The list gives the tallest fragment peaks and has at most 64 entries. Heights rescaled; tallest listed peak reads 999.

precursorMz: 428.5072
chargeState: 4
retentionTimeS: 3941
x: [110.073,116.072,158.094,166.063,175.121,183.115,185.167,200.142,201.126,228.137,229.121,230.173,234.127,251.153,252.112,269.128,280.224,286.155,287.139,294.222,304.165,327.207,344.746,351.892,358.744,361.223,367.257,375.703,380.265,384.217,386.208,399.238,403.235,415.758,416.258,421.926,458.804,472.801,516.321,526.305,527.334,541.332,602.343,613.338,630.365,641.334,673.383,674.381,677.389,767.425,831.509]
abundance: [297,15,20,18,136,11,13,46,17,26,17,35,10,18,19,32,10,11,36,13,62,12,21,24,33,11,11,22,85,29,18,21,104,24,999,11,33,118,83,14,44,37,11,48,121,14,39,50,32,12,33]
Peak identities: 175.121 y1; 304.165 y2; 403.235 y3; 516.321 y4; 630.365 y5; 767.425 y6; 384.217 y6²⁺; 294.222 b1²⁺; 358.744 b2²⁺; 831.509 b3; 416.258 b3²⁺; 472.801 b4²⁺; 541.332 b5²⁺; 361.223 b5³⁺; 399.238 b6³⁺; 158.094 y1-NH3; 286.155 y2-H2O; 287.139 y2-NH3; 386.208 y3-NH3; 613.338 y5-NH3; 375.703 y6-NH3²⁺; 200.142 int(NL-CO); 201.126 int(DI-CO); 228.137 int(NL); 229.121 int(DI); 251.153 int(IH); 252.112 int(HN); 327.207 int(NLV); 110.073 H immonium; 230.173 intact tag
Sequence: (+229.16)-K(+229.16)EDIHNLVER 99%
Precursor mass error: +9.7 ppm; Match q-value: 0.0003; Taxon: Desulfitobacterium hafniense; Order taken from the database: none

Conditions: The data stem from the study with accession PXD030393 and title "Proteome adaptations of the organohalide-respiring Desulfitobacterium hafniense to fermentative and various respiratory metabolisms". The sample analysed here came from Desulfitobacterium hafniense DCB-2. Sample details: strain: DCB-2; material: cells; extract: OFF-Gel peptide fraction; fraction: 05. Digestion of the proteins employed trypsin. For these measurements the instrument was Orbitrap Fusion Lumos and fragmentation was done by HCD.